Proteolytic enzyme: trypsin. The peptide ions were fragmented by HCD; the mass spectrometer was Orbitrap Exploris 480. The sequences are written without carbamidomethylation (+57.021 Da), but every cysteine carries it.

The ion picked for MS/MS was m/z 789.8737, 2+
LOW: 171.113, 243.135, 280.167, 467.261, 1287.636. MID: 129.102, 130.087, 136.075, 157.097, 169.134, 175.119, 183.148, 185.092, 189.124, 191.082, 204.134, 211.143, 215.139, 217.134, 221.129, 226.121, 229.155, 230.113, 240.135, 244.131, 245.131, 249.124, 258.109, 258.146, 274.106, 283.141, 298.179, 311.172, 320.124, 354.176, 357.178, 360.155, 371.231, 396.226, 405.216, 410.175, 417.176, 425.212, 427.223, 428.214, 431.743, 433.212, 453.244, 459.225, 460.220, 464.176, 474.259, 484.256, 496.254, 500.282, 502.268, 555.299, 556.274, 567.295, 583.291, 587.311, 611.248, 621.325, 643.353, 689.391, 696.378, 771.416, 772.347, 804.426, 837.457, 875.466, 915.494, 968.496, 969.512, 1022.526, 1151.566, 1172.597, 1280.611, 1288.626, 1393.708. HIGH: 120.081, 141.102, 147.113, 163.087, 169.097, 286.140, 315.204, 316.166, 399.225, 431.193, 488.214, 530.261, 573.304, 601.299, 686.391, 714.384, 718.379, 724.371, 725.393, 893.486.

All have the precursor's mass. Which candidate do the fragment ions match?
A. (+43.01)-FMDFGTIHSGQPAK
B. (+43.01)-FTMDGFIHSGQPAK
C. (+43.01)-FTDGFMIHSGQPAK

(C)

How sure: fairly confident, 90%
Annotation: 147.11 = y1, 315.20 = y3, 500.28 = y5, 587.31 = y6, 724.37 = y7, 837.46 = y8, 968.50 = y9, 1172.60 = y11, 1287.64 = y12, 191.08 = b1, 464.18 = b4, 611.25 = b5, 129.10 = y1-H2O, 130.09 = y1-NH3, 298.18 = y3-NH3, 354.18 = y7-NH3++, 163.09 = a1, 120.08 = immonium F